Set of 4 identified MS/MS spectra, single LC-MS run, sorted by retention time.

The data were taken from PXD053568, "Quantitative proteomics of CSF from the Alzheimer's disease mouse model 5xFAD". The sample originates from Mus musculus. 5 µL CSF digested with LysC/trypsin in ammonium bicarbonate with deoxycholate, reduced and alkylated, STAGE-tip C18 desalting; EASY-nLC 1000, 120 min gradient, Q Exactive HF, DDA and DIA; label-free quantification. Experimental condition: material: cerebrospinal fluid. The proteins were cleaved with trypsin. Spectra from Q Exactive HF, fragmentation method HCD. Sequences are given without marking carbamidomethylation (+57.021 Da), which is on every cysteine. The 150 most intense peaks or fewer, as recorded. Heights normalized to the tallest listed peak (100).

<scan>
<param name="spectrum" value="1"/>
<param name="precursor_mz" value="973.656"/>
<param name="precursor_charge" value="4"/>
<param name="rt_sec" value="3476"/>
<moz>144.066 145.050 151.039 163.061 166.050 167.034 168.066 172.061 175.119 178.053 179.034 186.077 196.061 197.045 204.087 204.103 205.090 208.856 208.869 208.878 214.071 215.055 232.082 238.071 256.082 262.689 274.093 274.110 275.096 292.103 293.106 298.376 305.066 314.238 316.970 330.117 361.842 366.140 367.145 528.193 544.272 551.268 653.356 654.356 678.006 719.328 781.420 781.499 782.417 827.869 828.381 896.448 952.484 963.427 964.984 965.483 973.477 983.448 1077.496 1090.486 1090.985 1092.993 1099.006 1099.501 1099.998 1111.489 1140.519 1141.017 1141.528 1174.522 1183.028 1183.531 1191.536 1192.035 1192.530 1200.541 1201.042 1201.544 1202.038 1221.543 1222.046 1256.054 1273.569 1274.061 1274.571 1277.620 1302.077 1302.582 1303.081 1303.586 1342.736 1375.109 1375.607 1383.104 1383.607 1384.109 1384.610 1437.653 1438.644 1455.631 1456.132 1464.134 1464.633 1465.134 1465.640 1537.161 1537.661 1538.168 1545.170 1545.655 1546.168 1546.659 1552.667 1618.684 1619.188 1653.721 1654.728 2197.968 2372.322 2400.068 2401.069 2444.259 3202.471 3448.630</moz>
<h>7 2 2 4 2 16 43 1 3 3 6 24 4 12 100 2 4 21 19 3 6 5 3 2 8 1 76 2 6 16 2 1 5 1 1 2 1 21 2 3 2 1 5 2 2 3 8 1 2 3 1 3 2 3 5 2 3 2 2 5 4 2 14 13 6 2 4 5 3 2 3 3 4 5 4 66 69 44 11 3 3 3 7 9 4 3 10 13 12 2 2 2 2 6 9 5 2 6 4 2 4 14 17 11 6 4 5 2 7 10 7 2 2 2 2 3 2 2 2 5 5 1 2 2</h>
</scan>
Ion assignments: y1 at 175.119 | y5 at 653.356 | y6 at 781.420 | y7 at 896.448 | y10 at 1277.620 | y11 at 1437.653 | y11^2+ at 719.328 | y12 at 1552.667 | y13 at 1653.721 | b5 at 544.272 | HexNAc fragment oxonium at 144.066 | HexNAc-2H2O oxonium at 168.066 | HexNAc-H2O oxonium at 186.077 | HexNAc oxonium at 204.087 | NeuAc-H2O oxonium at 274.093 | NeuAc oxonium at 292.103 | HexHexNAc oxonium at 366.140 | Hex2HexNAc oxonium at 528.193 | Y0^2+ at 1099.006 | Y1^2+ at 1200.541 | Y1+Fuc^2+ at 1273.569 | Y2^2+ at 1302.077 | Y2+Fuc^2+ at 1375.109 | Y3^2+ at 1383.104 | Y4^2+ at 1464.134 | Y5^2+ at 1545.170 | Y1 at 2400.068 | HexNAc oxonium isotope at 205.090 | NeuAc-H2O oxonium isotope at 275.096 | NeuAc oxonium isotope at 293.106 | HexHexNAc oxonium isotope at 367.145 | y5 isotope at 654.356 | y6 isotope at 782.417 | Y0^2+ isotope at 1099.501 | Y0^2+ 2nd isotope at 1099.998 | Y1^2+ isotope at 1201.042 | Y1^2+ 2nd isotope at 1201.544 | Y1^2+ 3rd isotope at 1202.038 | Y1+Fuc^2+ isotope at 1274.061 | Y1+Fuc^2+ 2nd isotope at 1274.571 | Y2^2+ isotope at 1302.582 | Y2^2+ 2nd isotope at 1303.081 | Y2^2+ 3rd isotope at 1303.586 | Y2+Fuc^2+ isotope at 1375.607 | Y3^2+ isotope at 1383.607 | Y3^2+ 2nd isotope at 1384.109 | Y3^2+ 3rd isotope at 1384.610 | Y4^2+ isotope at 1464.633 | Y4^2+ 2nd isotope at 1465.134 | Y4^2+ 3rd isotope at 1465.640 | y13 isotope at 1654.728 | Y1 isotope at 2401.069
Peptide matches: {"SQTN(HexNAc3Hex4Fuc1NeuAc1)LTDCPFHDQPHLMR": "probable"}
Modifications: an N-glycan of composition HexNAc3Hex4Fuc1NeuAc1 on N4 | Molecular formula: C157H247N33O77S2 | Protein match: Cystatin-C (Cst3, P21460)

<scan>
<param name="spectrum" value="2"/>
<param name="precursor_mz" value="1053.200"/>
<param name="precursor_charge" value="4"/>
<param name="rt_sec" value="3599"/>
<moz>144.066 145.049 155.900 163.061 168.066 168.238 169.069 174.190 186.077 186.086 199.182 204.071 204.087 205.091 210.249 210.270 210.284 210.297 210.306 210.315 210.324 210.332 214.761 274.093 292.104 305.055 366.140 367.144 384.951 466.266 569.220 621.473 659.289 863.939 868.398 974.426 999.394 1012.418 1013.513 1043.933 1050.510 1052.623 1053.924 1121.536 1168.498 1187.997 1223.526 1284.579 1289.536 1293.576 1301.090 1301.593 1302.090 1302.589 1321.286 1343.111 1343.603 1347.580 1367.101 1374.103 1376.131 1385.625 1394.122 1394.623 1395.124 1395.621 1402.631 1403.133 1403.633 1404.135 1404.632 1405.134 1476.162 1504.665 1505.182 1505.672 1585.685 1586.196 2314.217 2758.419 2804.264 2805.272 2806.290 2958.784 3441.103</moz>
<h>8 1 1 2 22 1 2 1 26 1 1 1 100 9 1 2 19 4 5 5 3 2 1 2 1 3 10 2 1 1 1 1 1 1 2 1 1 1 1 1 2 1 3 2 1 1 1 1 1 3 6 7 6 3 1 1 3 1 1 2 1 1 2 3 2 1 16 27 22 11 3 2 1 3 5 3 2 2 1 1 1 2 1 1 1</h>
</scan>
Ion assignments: y4 at 466.266 | y9 at 1050.510 | y10 at 1121.536 | y11 at 1284.579 | y12 at 1385.625 | y21^2+ at 1187.997 | b9 at 974.426 | b21-H2O^2+ at 1168.498 | a2 at 199.182 | HexNAc fragment oxonium at 144.066 | HexNAc-2H2O oxonium at 168.066 | HexNAc-H2O oxonium at 186.077 | HexNAc oxonium at 204.087 | HexHexNAc oxonium at 366.140 | Y0^2+ at 1301.090 | Y1^2+ at 1402.631 | Y1 at 2804.264 | HexNAc-2H2O oxonium isotope at 169.069 | HexNAc oxonium isotope at 205.091 | HexHexNAc oxonium isotope at 367.144 | Y0^2+ isotope at 1301.593 | Y0^2+ 2nd isotope at 1302.090 | Y0^2+ 3rd isotope at 1302.589 | Y1^2+ isotope at 1403.133 | Y1^2+ 2nd isotope at 1403.633 | Y1^2+ 3rd isotope at 1404.135 | Y1 isotope at 2805.272 | Y1 2nd isotope at 2806.290
Peptide matches: {"ILDQACGTDNQTYASSCHLFATK plus an N-glycan near 1607 Da; its composition is open, taking the precursor as the M+2 isotope peak": "probable"}

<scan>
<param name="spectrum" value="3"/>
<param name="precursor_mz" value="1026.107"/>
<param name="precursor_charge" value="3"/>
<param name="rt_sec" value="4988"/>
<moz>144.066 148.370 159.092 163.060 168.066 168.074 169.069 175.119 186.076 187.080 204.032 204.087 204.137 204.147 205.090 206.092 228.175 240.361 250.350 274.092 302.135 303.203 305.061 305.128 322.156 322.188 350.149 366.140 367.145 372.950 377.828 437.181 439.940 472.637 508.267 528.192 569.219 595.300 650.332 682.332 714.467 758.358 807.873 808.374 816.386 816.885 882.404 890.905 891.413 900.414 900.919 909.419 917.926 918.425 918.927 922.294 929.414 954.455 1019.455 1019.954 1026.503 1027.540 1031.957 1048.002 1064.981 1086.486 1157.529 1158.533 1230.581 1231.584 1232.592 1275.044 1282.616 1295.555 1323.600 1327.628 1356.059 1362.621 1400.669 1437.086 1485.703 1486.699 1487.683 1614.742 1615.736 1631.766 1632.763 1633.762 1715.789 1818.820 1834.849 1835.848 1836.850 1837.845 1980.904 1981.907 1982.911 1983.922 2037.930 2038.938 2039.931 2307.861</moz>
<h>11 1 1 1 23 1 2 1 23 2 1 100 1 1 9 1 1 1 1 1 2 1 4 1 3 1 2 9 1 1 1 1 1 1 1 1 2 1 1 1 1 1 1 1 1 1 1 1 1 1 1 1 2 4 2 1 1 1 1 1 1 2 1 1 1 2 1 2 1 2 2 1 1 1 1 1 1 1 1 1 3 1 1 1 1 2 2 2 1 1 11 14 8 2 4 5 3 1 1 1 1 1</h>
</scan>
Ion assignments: y1 at 175.119 | y2 at 322.188 | y3 at 508.267 | y12 at 1282.616 | b2 at 350.149 | a2 at 322.156 | HexNAc fragment oxonium at 144.066 | HexNAc-2H2O oxonium at 168.066 | HexNAc-H2O oxonium at 186.076 | HexNAc oxonium at 204.087 | HexHexNAc oxonium at 366.140 | Y0^2+ at 816.386 | Y1^2+ at 917.926 | Y0 at 1631.766 | Y1 at 1834.849 | Y1+Fuc at 1980.904 | Y2 at 2037.930 | HexNAc-2H2O oxonium isotope at 169.069 | HexNAc-H2O oxonium isotope at 187.080 | HexNAc oxonium isotope at 205.090 | HexNAc oxonium 2nd isotope at 206.092 | HexHexNAc oxonium isotope at 367.145 | Y0^2+ isotope at 816.885 | Y1^2+ isotope at 918.425 | Y1^2+ 2nd isotope at 918.927 | Y0 isotope at 1632.763 | Y0 2nd isotope at 1633.762 | Y1 isotope at 1835.848 | Y1 2nd isotope at 1836.850 | Y1 3rd isotope at 1837.845 | Y1+Fuc isotope at 1981.907 | Y1+Fuc 2nd isotope at 1982.911 | Y1+Fuc 3rd isotope at 1983.922 | Y2 isotope at 2038.938 | Y2 2nd isotope at 2039.931
Peptide matches: {"WYSAGLASN(HexNAc4Hex3Fuc1)SSWFR": "probable"}
Modifications: an N-glycan of composition HexNAc4Hex3Fuc1 on N9 | Molecular formula: C132H194N24O60 | Protein match: Prostaglandin-H2 D-isomerase (Ptgds, O09114)

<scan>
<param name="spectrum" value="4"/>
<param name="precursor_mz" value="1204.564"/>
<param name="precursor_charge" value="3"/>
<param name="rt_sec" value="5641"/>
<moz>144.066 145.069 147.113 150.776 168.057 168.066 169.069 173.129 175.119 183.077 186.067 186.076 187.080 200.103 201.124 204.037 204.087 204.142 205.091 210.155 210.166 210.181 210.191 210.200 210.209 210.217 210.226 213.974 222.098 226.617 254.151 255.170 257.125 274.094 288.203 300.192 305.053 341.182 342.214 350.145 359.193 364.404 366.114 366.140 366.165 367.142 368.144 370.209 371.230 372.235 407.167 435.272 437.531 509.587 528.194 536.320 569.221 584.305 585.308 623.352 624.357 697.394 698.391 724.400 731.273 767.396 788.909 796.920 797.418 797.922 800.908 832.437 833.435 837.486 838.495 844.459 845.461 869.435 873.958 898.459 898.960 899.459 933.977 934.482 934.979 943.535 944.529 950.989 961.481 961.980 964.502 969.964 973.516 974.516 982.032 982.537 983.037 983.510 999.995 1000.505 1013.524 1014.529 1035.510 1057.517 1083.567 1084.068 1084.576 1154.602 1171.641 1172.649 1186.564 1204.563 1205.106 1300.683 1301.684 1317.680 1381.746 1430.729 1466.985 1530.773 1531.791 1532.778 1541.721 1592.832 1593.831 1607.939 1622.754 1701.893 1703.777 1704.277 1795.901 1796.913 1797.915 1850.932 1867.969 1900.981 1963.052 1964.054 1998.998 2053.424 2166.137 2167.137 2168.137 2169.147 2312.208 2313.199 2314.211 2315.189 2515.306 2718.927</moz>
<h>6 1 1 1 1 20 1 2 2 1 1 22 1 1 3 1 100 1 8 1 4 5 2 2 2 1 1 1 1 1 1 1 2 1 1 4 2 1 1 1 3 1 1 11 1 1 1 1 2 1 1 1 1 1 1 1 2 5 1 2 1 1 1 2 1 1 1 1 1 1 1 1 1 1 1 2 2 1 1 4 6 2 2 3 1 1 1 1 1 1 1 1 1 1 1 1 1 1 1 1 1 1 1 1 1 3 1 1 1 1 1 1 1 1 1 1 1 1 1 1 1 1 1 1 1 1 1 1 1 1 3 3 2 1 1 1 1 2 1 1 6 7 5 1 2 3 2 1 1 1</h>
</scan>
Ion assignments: y1 at 175.119 | y3 at 435.272 | y5 at 623.352 | y6 at 724.400 | y15^2+ at 796.920 | y16^2+ at 832.437 | b2 at 201.124 | b3 at 300.192 | b4 at 371.230 | a2 at 173.129 | HexNAc fragment oxonium at 144.066 | HexNAc-2H2O oxonium at 168.066 | HexNAc-H2O oxonium at 186.076 | HexNAc oxonium at 204.087 | HexHexNAc oxonium at 366.140 | Hex2HexNAc oxonium at 528.194 | Y0 at 1963.052 | Y1 at 2166.137 | Y1+Fuc at 2312.208 | HexNAc fragment oxonium isotope at 145.069 | HexNAc-2H2O oxonium isotope at 169.069 | HexNAc-H2O oxonium isotope at 187.080 | HexNAc oxonium isotope at 205.091 | HexHexNAc oxonium isotope at 367.142 | HexHexNAc oxonium 2nd isotope at 368.144 | b4 isotope at 372.235 | y5 isotope at 624.357 | y15^2+ isotope at 797.418 | y15^2+ 2nd isotope at 797.922 | Y0 isotope at 1964.054 | Y1 isotope at 2167.137 | Y1 2nd isotope at 2168.137 | Y1 3rd isotope at 2169.147 | Y1+Fuc isotope at 2313.199 | Y1+Fuc 2nd isotope at 2314.211
Peptide matches: {"TVVAPSTEGGLN(HexNAc5Hex3Fuc1)LTSTFLR selected as M+1": "probable"}
Modifications: an N-glycan of composition HexNAc5Hex3Fuc1 on N12 | Molecular formula: C150H248N28O73 | Protein match: Prostaglandin-H2 D-isomerase (Ptgds, O09114)